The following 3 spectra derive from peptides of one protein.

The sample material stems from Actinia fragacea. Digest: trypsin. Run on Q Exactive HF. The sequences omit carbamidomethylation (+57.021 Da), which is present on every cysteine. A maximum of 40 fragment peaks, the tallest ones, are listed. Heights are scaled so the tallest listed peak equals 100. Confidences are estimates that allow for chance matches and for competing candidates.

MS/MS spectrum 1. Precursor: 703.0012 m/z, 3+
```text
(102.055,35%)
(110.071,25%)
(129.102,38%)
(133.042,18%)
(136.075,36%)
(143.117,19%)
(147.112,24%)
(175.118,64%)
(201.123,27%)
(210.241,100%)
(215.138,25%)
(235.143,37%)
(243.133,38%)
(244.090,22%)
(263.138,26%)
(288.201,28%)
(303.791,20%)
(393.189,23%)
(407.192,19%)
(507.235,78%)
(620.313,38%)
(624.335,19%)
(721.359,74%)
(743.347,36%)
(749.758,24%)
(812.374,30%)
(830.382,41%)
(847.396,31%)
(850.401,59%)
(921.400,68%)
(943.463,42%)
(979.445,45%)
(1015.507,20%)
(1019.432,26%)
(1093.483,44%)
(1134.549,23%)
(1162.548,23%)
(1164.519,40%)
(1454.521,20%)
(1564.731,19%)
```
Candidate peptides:
#1 KDLEEQSLANEETINSMR (confident)
Fragment ions:
- 175.118: y1
- 393.189: y3
- 507.235: y4
- 620.313: y5
- 721.359: y6
- 850.401: y7
- 979.445: y8
- 1093.483: y9
- 1164.519: y10
- 743.347: b6
- 830.382: b7
- 943.463: b8
- 812.374: b7-H2O
- 201.123: int. SL
- 215.138: int. TI
- 243.133: int. LE
- 244.090: int. NE
- 102.055: immonium E

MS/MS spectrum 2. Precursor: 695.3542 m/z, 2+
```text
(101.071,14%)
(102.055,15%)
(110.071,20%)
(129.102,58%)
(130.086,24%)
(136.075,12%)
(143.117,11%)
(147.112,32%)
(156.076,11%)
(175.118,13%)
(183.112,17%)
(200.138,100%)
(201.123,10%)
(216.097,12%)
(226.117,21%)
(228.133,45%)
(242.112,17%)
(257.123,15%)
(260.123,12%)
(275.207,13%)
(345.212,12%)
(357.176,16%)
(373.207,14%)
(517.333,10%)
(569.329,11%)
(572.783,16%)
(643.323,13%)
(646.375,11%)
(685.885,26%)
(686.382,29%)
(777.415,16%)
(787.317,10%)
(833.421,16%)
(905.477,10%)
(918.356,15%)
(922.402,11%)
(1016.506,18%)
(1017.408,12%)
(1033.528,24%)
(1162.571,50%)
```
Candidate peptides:
#1 NLEQQMEELKK (confident)
Fragment ions:
- 147.112: y1
- 275.207: y2
- 517.333: y4
- 646.375: y5
- 777.415: y6
- 905.477: y7
- 1033.528: y8
- 1162.571: y9
- 228.133: b2
- 357.176: b3
- 129.102: y1-H2O
- 130.086: y1-NH3
- 1016.506: y8-NH3
- 572.783: y9-H2O 2+
- 200.138: a2
- 257.123: int. QQ
- 101.071: immonium Q
- 102.055: immonium E

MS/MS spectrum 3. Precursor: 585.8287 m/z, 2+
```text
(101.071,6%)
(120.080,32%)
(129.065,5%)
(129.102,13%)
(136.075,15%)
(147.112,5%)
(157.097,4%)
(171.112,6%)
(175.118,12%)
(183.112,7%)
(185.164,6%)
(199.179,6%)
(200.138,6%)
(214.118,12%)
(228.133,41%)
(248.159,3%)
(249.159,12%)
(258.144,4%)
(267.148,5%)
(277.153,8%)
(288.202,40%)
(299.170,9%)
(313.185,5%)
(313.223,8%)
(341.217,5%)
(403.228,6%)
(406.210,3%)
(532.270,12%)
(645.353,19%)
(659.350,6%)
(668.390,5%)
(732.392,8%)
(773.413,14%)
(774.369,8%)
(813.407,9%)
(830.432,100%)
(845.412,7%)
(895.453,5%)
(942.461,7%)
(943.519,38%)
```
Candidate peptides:
#1 AGVLGQLEDLR (confident)
Fragment ions:
- 175.118: y1
- 288.202: y2
- 403.228: y3
- 532.270: y4
- 645.353: y5
- 773.413: y6
- 830.432: y7
- 943.519: y8
- 129.065: b2
- 228.133: b3
- 341.217: b4
- 813.407: y7-NH3
- 101.071: a2
- 200.138: a3
- 313.223: a4
- 129.102: int. GV-CO
- 157.097: int. GV
- 171.112: int. LG
- 299.170: int. LGQ

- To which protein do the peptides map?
  Myosin heavy chain, striated muscle-like isoform X1 (LOC116299520, A0A6P8IE54, Actinia tenebrosa).